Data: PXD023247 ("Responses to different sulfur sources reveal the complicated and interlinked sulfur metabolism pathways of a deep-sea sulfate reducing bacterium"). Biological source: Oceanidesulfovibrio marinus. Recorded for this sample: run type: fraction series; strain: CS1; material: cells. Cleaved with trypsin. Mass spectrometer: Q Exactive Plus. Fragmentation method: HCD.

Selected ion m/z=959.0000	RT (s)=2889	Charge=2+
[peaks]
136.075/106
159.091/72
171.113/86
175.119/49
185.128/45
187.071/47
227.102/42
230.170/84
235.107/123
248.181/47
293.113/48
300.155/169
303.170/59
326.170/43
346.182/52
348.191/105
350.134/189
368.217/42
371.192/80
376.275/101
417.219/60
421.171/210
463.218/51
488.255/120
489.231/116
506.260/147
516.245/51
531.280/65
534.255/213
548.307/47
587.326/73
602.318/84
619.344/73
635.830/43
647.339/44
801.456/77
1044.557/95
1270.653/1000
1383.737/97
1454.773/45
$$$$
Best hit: LGEYALPEGWTIVAAGNR (very high)
Modified residues: none; Chemical formula: C87H133N23O26; Mass error: +3.3 ppm; Bonds covered: 12 of 17; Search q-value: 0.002; Order taken from the database: L1-G2, P7-E8, G9-W10, T11-I12, G16-N17
Peak assignments:
175.119	y1
346.182	y3
417.219	y4
488.255	y5
587.326	y6
801.456	y8
1044.557	y10
1270.653	y12
635.830	y12++
1383.737	y13
1454.773	y14
171.113	b2
300.155	b3
463.218	b4
534.255	b5
647.339	b6
516.245	b5-H2O
506.260	a5
619.344	a6
185.128	internal-AL
187.071	internal-GE
227.102	internal-PE
235.107	internal-YA
293.113	internal-EY
348.191	internal-YAL
350.134	internal-GEY
421.171	internal-GEYA
136.075	imm Y
159.091	imm W